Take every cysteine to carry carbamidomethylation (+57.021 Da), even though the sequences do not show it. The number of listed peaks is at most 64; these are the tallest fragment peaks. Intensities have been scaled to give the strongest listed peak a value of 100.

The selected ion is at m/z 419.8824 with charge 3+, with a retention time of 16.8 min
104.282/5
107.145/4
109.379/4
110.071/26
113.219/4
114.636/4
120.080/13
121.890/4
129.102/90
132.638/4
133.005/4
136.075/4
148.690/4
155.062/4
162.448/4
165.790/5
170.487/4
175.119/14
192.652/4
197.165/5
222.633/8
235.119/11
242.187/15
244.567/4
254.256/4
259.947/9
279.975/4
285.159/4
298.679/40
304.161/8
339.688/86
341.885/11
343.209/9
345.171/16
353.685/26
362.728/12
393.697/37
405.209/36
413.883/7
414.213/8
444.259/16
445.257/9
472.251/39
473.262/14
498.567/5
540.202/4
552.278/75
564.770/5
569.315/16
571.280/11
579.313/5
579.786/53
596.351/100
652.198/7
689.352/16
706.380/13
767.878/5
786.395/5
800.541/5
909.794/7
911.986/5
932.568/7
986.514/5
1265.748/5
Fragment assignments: 175.119 y1 +R, 304.161 y2 +E, 405.209 y3 +T, 552.278 y4 +F, 345.171 y5++ +H, 786.395 y6 +P, 393.697 y6++, 579.786 y9++ +SRE, 343.209 b3 +VSR, 472.251 b4 +E, 285.159 b5++ +P, 353.685 b6++ +H, 444.259 a4, 413.883 prec-H2O+++, 235.119 internal-PH, 110.071 imm H, 120.080 imm F
Hits:
1) VSREPHFTER - confident, 99%
Monoisotopic mass: 1256.6262 Da
Protein: Scavenger receptor cysteine-rich type 1 protein M160 (CD163L1, Q9NR16)
Position in protein: 739-748
Species: Homo sapiens
Measured neutral mass: 1256.625 Da

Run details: Sample origin: Homo sapiens. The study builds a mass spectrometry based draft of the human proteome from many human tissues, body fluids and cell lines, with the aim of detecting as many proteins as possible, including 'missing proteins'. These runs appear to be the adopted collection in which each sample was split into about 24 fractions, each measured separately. Proteins were digested with trypsin. How were the ions fragmented? By HCD.